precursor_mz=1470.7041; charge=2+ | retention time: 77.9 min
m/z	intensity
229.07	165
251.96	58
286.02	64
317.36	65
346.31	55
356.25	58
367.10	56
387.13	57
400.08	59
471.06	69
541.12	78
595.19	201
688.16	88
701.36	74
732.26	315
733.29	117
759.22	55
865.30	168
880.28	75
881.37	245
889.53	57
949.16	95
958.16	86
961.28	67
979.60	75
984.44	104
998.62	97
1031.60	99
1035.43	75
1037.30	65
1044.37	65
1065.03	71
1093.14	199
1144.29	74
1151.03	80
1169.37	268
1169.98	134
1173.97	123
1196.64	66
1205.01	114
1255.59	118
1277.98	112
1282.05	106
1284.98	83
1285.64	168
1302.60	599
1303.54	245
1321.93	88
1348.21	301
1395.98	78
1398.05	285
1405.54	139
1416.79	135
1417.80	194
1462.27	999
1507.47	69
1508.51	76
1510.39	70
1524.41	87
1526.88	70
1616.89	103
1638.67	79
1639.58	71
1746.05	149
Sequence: NNASTDYDLSDKSINPLGGFVHYGEVK
Probability correct: 99%
Mods: none
Formula: C129H194N34O45
Theoretical neutral mass: 2939.3937 Da
Error: -0.0 ppm
Bond coverage: 12 of 26
Precursor neutral mass: 2939.394 Da
Order not fixed by the main ion series: A3-S4, T5-D6, Y7-D8, L9-D11, S13-I14, P16-G18, G19-V21, Y23-E25, V26-K27
Peak labels: 229.07 = b2; 387.13 = b4; 471.06 = b5-NH3; 595.19 = y5; 732.26 = y6; 733.29 = y6 iso1; 881.37 = b8; 961.28 = y8-NH3; 1035.43 = y9; 1169.98 = y21 2+; 1196.64 = b11; 1277.98 = y23 2+; 1285.64 = y12-NH3; 1302.60 = y12; 1303.54 = y12 iso1; 1348.21 = b25 2+; 1416.79 = y13; 1507.47 = b14-NH3; 1508.51 = b14-NH3 iso1; 1524.41 = b14; 1616.89 = y15; 1638.67 = b15; 1639.58 = b15 iso1

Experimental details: The sample originates from Xenopus laevis. Recorded for this sample: material: egg extract; extract: biotinylated H3.3 N-terminal tail peptide pull-down, streptavidin beads. The proteins underwent trypsin digestion. Instrument used: Orbitrap Fusion. Fragmentation used: HCD. Fragment masses are of low resolution, good to about 0.5 m/z.